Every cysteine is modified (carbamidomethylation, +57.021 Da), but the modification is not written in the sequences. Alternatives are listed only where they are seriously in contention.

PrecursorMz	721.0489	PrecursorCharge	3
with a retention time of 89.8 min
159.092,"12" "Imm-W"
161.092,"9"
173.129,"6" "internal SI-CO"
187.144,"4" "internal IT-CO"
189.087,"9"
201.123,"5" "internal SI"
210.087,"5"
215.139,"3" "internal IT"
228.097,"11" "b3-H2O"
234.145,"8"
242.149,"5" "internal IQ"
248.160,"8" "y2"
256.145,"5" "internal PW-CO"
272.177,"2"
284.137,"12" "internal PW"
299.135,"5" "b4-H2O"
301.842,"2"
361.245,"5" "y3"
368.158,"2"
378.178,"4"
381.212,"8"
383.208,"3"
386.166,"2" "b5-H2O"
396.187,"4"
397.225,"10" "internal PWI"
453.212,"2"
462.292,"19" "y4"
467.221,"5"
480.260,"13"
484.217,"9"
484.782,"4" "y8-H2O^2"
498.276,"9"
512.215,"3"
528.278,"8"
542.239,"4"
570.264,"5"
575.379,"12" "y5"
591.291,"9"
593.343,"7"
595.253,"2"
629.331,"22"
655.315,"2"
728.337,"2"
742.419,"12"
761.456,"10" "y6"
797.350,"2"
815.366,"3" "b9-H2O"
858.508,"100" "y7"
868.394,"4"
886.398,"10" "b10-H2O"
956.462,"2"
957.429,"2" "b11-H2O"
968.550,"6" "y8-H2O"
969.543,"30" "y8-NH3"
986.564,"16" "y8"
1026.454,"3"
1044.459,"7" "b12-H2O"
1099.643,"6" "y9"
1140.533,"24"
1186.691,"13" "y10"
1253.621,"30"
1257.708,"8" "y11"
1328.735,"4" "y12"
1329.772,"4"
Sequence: ASSASVGSWAASIQPWITITK (99%)
Elemental formula: C98H153N25O30; Precursor mass error: +1.5 ppm; Bond coverage: 11 of 20; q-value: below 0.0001; Protein: MMS19 nucleotide excision repair protein (SMACR_00240, A0A8S9A410); Taxon: Sordaria macrospora; Observed mass: 2160.125 Da; Residues whose order the peaks leave open: A1-W9, T20-K21

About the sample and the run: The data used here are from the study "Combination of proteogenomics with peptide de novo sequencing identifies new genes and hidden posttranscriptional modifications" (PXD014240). Organism: Sordaria macrospora. Recorded for this sample: strain: R19027 (wild type); genotype: wild type; genome: PRJNA391581; material: mycelium; time: 7 days; medium: BMM liquid medium; method: trypsin digestion, pH 8. Digestion protease: trypsin.